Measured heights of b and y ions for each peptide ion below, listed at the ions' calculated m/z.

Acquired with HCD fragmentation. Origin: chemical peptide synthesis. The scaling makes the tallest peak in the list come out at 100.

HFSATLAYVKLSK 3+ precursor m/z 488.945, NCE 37
#1 [147.113, 27] = y1
#2 [234.145, 44] = y2
#3 [285.135, 100] = b2
#4 [287.700, 2] = y5 2+
#5 [347.229, 53] = y3
#6 [369.231, 15] = y6 2+
#7 [372.167, 24] = b3
#8 [404.750, 3] = y7 2+
#9 [443.204, 43] = b4
#10 [475.324, 62] = y4
#11 [544.251, 79] = b5
#12 [574.392, 52] = y5
#13 [657.336, 43] = b6
#14 [728.373, 28] = b7
#15 [737.456, 45] = y6
#16 [808.493, 35] = y7
#17 [891.436, 4] = b8
#18 [990.504, 3] = b9

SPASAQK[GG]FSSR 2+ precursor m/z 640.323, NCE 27
#1 [175.119, 16] = y1
#2 [185.092, 29] = b2
#3 [256.129, 42] = b3
#4 [262.151, 12] = y2
#5 [343.161, 19] = b4
#6 [349.183, 30] = y3
#7 [414.198, 19] = b5
#8 [496.251, 53] = y4
#9 [512.762, 17] = y8 2+
#10 [548.281, 19] = y9 2+
#11 [596.807, 62] = y10 2+
#12 [738.389, 41] = y5
#13 [784.395, 16] = b7
#14 [866.448, 60] = y6
#15 [931.463, 20] = b8
#16 [937.485, 56] = y7
#17 [1024.517, 100] = y8
#18 [1095.554, 56] = y9

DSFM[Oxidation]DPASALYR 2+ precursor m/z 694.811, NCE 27
#1 [175.119, 6] = y1
#2 [203.066, 4] = b2
#3 [338.182, 11] = y2
#4 [350.135, 15] = b3
#5 [389.216, 5] = y7 2+
#6 [451.266, 8] = y3
#7 [497.170, 14] = b4
#8 [520.247, 8] = y9 2+
#9 [522.303, 9] = y4
#10 [593.782, 18] = y10 2+
#11 [609.336, 12] = y5
#12 [612.197, 10] = b5
#13 [637.298, 1] = y11 2+
#14 [680.373, 7] = y6
#15 [777.425, 100] = y7
#16 [780.287, 2] = b7
#17 [892.452, 46] = y8
#18 [938.356, 1] = b9
#19 [1039.488, 18] = y9
#20 [1186.556, 2] = y10

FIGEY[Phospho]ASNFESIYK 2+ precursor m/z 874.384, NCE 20
#1 [147.113, 6] = y1
#2 [261.160, 19] = b2
#3 [310.176, 7] = y2
#4 [318.181, 6] = b3
#5 [447.224, 8] = b4
#6 [510.292, 7] = y4
#7 [639.335, 5] = y5
#8 [690.253, 7] = b5
#9 [715.797, 6] = y11 2+
#10 [744.308, 100] = y12 2+
#11 [761.291, 6] = b6
#12 [800.850, 15] = y13 2+
#13 [1058.515, 9] = y9
#14 [1301.545, 10] = y10
#15 [1487.609, 38] = y12

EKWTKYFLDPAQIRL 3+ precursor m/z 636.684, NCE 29
#1 [132.102, 5] = y1
#2 [258.145, 3] = b2
#3 [288.203, 3] = y2
#4 [349.221, 55] = y6 2+
#5 [401.287, 7] = y3
#6 [406.735, 6] = y7 2+
#7 [444.224, 6] = b3
#8 [529.346, 15] = y4
#9 [545.272, 2] = b4
#10 [548.795, 2] = b8 2+
#11 [600.383, 17] = y5
#12 [606.308, 10] = b9 2+
#13 [618.343, 6] = y10 2+
#14 [673.367, 2] = b5
#15 [682.390, 9] = y11 2+
#16 [697.436, 100] = y6
#17 [732.914, 9] = y12 2+
#18 [812.462, 26] = y7
#19 [825.954, 24] = y13 2+
#20 [836.430, 2] = b6
#21 [925.547, 9] = y8
#22 [983.499, 2] = b7
#23 [1072.615, 7] = y9
#24 [1096.583, 3] = b8
#25 [1211.609, 5] = b9
#26 [1235.678, 6] = y10

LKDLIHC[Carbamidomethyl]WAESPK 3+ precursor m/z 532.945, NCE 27
#1 [147.113, 7] = y1
#2 [242.186, 6] = b2
#3 [244.166, 7] = y2
#4 [331.198, 5] = y3
#5 [357.213, 4] = b3
#6 [360.724, 2] = b6 2+
#7 [439.197, 5] = y7 2+
#8 [440.739, 3] = b7 2+
#9 [460.240, 1] = y4
#10 [507.727, 16] = y8 2+
#11 [531.277, 6] = y5
#12 [533.779, 3] = b8 2+
#13 [564.269, 6] = y9 2+
#14 [620.811, 8] = y10 2+
#15 [633.819, 4] = b10 2+
#16 [677.335, 4] = b11 2+
#17 [678.324, 100] = y11 2+
#18 [717.357, 8] = y6
#19 [720.440, 2] = b6
#20 [742.372, 36] = y12 2+
#21 [877.387, 11] = y7
#22 [1014.446, 6] = y8

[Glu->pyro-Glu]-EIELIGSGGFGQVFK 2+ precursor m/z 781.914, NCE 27
#1 [147.113, 5] = y1
#2 [225.123, 6] = b2
#3 [294.181, 8] = y2
#4 [354.166, 39] = b3
#5 [393.250, 4] = y3
#6 [467.250, 69] = b4
#7 [521.308, 2] = y4
#8 [548.793, 5] = y11 2+
#9 [578.330, 6] = y5
#10 [580.334, 19] = b5
#11 [605.335, 2] = y12 2+
#12 [637.356, 6] = b6
#13 [724.388, 1] = b7
#14 [725.398, 3] = y6
#15 [781.409, 4] = b8
#16 [838.430, 2] = b9
#17 [839.441, 17] = y8
#18 [926.473, 13] = y9
#19 [983.495, 100] = y10
#20 [1096.579, 18] = y11
#21 [1209.663, 1] = y12
#22 [1269.647, 2] = b13

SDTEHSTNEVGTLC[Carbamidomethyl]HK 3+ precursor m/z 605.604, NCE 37
#1 [147.113, 10] = y1
#2 [203.066, 17] = b2
#3 [279.147, 2] = y4 2+
#4 [284.172, 40] = y2
#5 [329.671, 1] = y5 2+
#6 [358.181, 8] = y6 2+
#7 [436.673, 2] = b8 2+
#8 [444.202, 35] = y3
#9 [501.194, 9] = b9 2+
#10 [557.286, 20] = y4
#11 [570.215, 23] = b5
#12 [657.247, 17] = b6
#13 [658.334, 13] = y5
#14 [715.356, 100] = y6
#15 [758.295, 8] = b7
#16 [814.424, 17] = y7
#17 [872.338, 30] = b8
#18 [943.467, 2] = y8
#19 [1001.381, 50] = b9

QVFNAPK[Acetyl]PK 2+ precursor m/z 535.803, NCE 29
#1 [147.113, 17] = y1
#2 [228.134, 38] = b2
#3 [244.166, 11] = y2
#4 [375.203, 8] = b3
#5 [414.271, 14] = y3
#6 [422.240, 3] = y7 2+
#7 [511.324, 94] = y4
#8 [582.361, 34] = y5
#9 [696.404, 44] = y6
#10 [843.472, 100] = y7

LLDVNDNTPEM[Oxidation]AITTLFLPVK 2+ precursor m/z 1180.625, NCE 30
#1 [147.113, 15] = y1
#2 [227.175, 19] = b2
#3 [246.181, 5] = y2
#4 [342.202, 71] = b3
#5 [343.234, 100] = y3
#6 [441.271, 7] = b4
#7 [456.318, 32] = y4
#8 [603.386, 22] = y5
#9 [670.341, 13] = b6
#10 [716.471, 16] = y6
#11 [738.413, 16] = y13 2+
#12 [817.518, 17] = y7
#13 [885.431, 19] = b8
#14 [918.566, 33] = y8
#15 [1031.650, 17] = y9
#16 [1102.687, 13] = y10
#17 [1475.818, 72] = y13
#18 [1576.865, 7] = y14